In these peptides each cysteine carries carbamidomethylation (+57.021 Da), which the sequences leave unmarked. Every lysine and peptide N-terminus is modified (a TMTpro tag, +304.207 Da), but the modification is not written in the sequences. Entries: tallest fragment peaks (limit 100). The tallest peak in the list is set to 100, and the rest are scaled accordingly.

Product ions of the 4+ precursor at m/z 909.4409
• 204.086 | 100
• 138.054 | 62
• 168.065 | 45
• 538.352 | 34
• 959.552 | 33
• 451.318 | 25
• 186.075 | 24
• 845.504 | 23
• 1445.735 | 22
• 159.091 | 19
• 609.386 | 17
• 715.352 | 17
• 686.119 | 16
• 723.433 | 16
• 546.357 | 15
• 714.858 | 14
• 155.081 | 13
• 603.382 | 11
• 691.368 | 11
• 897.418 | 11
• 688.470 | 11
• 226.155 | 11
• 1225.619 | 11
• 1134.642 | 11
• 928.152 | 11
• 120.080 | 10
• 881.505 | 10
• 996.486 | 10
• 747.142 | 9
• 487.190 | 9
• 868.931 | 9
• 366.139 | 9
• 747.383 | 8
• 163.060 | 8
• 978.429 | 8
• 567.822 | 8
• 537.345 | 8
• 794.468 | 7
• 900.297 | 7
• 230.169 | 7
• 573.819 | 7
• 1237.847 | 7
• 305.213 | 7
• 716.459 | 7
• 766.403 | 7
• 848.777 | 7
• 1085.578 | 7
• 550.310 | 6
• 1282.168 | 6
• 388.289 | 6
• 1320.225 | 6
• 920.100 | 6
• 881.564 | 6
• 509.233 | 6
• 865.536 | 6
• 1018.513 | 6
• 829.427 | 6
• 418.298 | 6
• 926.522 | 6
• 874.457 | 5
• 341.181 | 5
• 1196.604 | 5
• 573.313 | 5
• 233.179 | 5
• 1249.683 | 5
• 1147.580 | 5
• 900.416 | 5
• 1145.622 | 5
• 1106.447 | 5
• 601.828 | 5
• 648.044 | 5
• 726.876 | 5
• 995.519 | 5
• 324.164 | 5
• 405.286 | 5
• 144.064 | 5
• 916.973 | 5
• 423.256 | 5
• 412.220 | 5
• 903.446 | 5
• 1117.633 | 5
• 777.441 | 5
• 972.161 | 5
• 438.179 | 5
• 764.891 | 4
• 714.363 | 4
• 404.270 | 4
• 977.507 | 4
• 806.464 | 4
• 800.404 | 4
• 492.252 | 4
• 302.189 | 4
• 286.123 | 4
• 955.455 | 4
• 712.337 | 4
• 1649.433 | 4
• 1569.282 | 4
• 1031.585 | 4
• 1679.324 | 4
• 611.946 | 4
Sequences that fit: {"LQGLENWGQDPGVSAN(HexNAc2Hex4)ASK via the M+1 peak": "high, 90%"}
Modified residues: an N-glycan of composition HexNAc2Hex4 on N16
Elemental formula: C140[13C]14H247N29[15N]4O66
Calculated mass: 3632.7337 Da
Protein's organism: Homo sapiens
Neutral mass: 3633.734 Da (M+1 peak)
Residues the ladder does not order: G8-Q9, P11-V13
Assigned peaks: 138.05 is ox HexNAc fragment, 144.06 is ox HexNAc fragment, 155.08 is PG internal, 159.09 is imm. W, 168.07 is ox HexNAc-2H2O, 186.08 is ox HexNAc-H2O, 204.09 is ox HexNAc, 305.21 is whole tag, 341.18 is PGVS internal, 366.14 is ox HexHexNAc, 412.22 is PGVSA internal, 418.30 is b1, 451.32 is y1, 487.19 is ENWG internal, 538.35 is y2, 546.36 is b2, 567.82 is y9²⁺, 603.38 is b3, 609.39 is y3, 688.47 is a4, 716.46 is b4, 723.43 is y4, 747.14 is Y2⁴⁺, 777.44 is y5-NH3, 794.47 is y5, 845.50 is b5, 881.51 is y6, 928.15 is Y1³⁺, 959.55 is b6, 1117.63 is y9-NH3, 1134.64 is y9, 1145.62 is b7, 1249.68 is y10, 1445.74 is b10

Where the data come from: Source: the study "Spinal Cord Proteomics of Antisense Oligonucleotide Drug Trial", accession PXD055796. The origin of the sample is Homo sapiens. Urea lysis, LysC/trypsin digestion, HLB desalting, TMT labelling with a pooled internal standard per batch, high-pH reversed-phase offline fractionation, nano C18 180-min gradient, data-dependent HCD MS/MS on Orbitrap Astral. Recorded for this sample: run type: fraction series; material: spinal cord tissue; extract: high-pH reversed-phase peptide fraction; fraction: 86. Protease: trypsin. The instrument in this experiment was Orbitrap Astral; ions were fragmented by HCD.